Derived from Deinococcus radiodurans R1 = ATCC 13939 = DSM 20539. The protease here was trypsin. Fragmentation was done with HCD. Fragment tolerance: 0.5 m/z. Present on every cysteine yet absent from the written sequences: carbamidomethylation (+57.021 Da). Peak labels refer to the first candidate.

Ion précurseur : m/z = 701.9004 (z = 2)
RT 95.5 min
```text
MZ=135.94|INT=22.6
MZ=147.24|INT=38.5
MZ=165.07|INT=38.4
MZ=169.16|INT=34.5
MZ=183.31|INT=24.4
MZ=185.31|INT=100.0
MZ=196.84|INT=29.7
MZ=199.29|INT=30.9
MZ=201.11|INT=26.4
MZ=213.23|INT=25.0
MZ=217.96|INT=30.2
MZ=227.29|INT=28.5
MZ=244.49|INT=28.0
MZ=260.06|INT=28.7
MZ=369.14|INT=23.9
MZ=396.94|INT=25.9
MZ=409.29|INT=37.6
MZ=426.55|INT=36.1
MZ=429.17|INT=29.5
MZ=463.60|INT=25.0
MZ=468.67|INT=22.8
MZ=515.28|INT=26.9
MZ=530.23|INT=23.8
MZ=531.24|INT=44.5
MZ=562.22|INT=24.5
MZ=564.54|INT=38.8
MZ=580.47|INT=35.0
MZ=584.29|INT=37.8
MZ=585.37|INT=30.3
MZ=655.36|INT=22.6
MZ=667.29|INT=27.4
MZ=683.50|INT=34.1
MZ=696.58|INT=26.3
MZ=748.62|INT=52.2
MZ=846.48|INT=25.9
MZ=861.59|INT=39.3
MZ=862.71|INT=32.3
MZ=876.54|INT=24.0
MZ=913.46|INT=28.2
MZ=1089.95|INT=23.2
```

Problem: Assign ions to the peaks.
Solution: 185.31 is a(2)+, 748.62 is y(6)+, 861.59 is y(7)+, 564.54 is y(4)+, 429.17 is b(4)+, 213.23 is b(2)+, 1089.95 is y(9)+, 655.36 is b(6)+

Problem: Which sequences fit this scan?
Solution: IVTDLLALPEYR
Estimated confidence: confident, 99%

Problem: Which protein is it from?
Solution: Phosphoenolpyruvate carboxylase (ppc, Q9RUU8), residues 473 to 484.

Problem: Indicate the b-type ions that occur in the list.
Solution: b2, b4 and b6.

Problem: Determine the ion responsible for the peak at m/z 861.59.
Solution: m/z 861.59 is y(7)+: the last 7 residues (LALPEYR), charge 1+.